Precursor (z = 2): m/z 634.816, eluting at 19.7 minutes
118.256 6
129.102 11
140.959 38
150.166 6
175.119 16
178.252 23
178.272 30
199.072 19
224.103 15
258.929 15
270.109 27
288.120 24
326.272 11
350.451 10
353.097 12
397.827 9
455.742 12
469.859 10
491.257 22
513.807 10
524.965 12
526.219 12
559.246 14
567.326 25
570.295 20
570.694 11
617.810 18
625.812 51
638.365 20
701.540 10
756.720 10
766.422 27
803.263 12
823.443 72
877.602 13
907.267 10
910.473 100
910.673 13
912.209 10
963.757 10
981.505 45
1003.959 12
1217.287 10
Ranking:
  ESAASGGAAYTKR	99%
Modifications: none
Explained intensity: 56%
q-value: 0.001
Protein match: Thyroid hormone receptor-associated protein 3 (THRAP3, Q9Y2W1)
Location: 335-347
Taxon: Homo sapiens
Observed mass: 1267.617 Da
Stretches of unproven order: S2-A3, G7-A8, Y10-K12
Fragment annotation: {"175.119": "y1", "199.072": "b2-H2O", "270.109": "b3-H2O", "288.120": "b3", "455.742": "y9²⁺", "491.257": "y10²⁺", "567.326": "y4", "570.295": "y12²⁺", "625.812": "parent-H2O²⁺", "638.365": "y5", "766.422": "y7", "823.443": "y8", "910.473": "y9", "981.505": "y10"}

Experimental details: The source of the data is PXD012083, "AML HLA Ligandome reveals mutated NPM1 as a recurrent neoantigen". Sample species: Homo sapiens. Sample conditions: clinical group: acute myeloid leukemia; extract: HLA-bound peptides (immunoprecipitation). Digestion enzyme: none used. Fragmentation method: HCD.